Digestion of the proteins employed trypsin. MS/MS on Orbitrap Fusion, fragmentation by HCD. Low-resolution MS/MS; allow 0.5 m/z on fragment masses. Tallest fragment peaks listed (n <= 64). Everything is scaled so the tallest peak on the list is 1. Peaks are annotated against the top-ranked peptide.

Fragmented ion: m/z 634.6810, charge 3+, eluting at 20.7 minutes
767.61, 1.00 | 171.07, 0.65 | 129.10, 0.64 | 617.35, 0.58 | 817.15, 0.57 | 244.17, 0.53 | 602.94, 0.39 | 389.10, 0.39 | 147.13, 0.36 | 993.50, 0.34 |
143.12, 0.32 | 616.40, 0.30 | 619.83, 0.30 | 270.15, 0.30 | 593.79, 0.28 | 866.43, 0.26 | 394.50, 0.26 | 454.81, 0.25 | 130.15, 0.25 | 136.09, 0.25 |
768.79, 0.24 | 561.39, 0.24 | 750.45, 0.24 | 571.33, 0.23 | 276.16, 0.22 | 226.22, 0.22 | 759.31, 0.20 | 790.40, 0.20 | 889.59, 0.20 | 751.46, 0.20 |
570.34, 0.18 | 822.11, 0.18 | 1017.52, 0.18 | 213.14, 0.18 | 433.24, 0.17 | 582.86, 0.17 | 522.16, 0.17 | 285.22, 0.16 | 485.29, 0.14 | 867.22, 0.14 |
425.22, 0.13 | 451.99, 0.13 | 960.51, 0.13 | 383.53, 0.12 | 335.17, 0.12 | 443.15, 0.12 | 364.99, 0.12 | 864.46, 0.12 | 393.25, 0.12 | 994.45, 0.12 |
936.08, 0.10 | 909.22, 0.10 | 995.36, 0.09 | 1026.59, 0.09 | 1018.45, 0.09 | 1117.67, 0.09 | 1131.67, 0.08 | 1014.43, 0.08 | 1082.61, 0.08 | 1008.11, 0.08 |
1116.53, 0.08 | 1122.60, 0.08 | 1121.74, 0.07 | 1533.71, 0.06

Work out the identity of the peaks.
147.13 y1 +K, 433.24 y4 +TGQ, 561.39 y5 +Q, 790.40 y7 +TQ, 889.59 y8 +V, 1017.52 y9 +K, 1116.53 y10 +V, 616.40 y11++ +D, 1533.71 y15, 767.61 y15++, 817.15 y16++ +V, 866.43 y17++ +V, 171.07 b2 +AV, 270.15 b3 +V, 570.34 b7, 443.15 b10++ +TDV, 129.10 y1-H2O, 143.12 a2, 1018.45 y9 M+1

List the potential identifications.
1) AVVVGGSTDVKVTQQTGQK | 99%

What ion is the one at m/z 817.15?
The ion at m/z 817.15 is y16++, corresponding to the last 16 residues (VGGSTDVKVTQQTGQK), charge 2+.

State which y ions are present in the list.
y1, y4, y5, y7, y8, y9, y10, y11, y15, y16 and y17.

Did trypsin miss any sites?
1 altogether: after K11.